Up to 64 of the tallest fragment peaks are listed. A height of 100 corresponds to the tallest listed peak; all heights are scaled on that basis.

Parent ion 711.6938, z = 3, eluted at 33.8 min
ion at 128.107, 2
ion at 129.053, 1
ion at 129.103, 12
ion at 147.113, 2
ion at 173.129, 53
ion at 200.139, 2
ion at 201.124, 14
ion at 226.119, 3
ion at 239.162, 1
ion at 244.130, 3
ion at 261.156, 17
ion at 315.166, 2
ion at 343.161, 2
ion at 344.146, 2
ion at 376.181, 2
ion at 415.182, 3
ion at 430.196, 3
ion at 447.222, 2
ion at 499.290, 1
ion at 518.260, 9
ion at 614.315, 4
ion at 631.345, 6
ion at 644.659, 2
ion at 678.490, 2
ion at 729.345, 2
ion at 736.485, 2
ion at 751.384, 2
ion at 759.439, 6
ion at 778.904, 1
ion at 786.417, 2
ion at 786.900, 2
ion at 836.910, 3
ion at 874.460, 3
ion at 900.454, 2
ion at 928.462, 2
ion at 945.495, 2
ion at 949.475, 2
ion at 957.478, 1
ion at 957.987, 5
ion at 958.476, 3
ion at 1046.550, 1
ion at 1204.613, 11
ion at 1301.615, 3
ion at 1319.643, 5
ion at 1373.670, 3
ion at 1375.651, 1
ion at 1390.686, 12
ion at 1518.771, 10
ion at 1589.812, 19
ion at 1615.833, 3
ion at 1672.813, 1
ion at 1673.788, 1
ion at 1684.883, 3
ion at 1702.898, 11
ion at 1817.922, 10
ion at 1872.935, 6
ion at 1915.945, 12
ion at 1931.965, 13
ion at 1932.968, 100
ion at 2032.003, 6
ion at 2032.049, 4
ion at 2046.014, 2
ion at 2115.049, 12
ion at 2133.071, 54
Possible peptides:
1. SLNDLVKNEKMGTAENQNK (confidence 90%)
Modified residues: none | Chemical formula: C87H149N27O33S | Precursor mass error: +3.0 ppm | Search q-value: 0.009 | Species: Homo sapiens | Order taken from the database: L5-A14, E15-Q17
Fragment assignments: 1932.968 [y_17]; 2133.071 [precursor]; 173.129 [a_2]; 261.156 [y_2]; 201.124 [b_2]; 1915.945 [y_17-17]; 129.103 [y_1-18]; 1872.935 [b_17]; 957.987 [y_17-18(2+)]; 958.476 [y_17-17(2+)]; 244.130 [y_2-17]; 430.196 [b_4]; 343.161 [y_6-18(2+)]; 147.113 [y_1]; 2046.014 [y_18]; 751.384 [b_14(2+)]; 928.462 [b_17-17(2+)]; 786.900 [y_14-18(2+)]; 315.166 [b_3]

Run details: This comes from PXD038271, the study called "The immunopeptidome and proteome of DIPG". In terms of species, the sample is from Homo sapiens. Sample conditions: strain: SU-DIPG43; material: cultured cells; health: diffuse intrinsic pontine glioma; medium: tumor stem medium; extract: HLA-A2 peptide pull-down (BB7.2); method: Q Exactive Plus, nanoLC-MS/MS DDA. The experiment did not involve protease digestion of the sample.